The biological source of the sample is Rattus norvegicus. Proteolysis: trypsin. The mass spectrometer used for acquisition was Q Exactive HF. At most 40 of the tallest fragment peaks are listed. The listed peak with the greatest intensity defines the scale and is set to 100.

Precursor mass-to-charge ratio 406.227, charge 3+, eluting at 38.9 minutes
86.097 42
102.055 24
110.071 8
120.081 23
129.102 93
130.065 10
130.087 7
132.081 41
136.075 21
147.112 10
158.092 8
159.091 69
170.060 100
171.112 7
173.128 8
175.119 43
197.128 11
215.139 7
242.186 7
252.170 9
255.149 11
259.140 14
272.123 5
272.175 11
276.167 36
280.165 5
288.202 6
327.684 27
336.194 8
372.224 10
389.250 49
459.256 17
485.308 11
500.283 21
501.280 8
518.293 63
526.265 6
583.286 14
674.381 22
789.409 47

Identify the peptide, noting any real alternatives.
WLKDGVELTR (99%)

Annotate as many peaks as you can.
86.097 imm L/I, 102.055 imm E, 158.092 y1-NH3, 159.091 imm W, 175.119 y1, 197.128 internal LT-H2O, 215.139 internal LT, 242.186 internal LK, 259.140 y2-NH3, 272.123 internal DGV, 272.175 a2, 276.167 y2, 372.224 y3-NH3, 389.250 y3, 459.256 y8^2+, 500.283 y4-H2O, 518.293 y4, 526.265 b4-NH3, 583.286 b5-NH3, 674.381 y6, 789.409 y7

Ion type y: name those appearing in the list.
y1, y2, y3, y4, y6, y7 and y8.

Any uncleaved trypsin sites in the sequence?
The sequence shows 1: after K3.

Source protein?
Myosin-binding protein C, cardiac-type (Mybpc3, P56741), residues 486 to 495.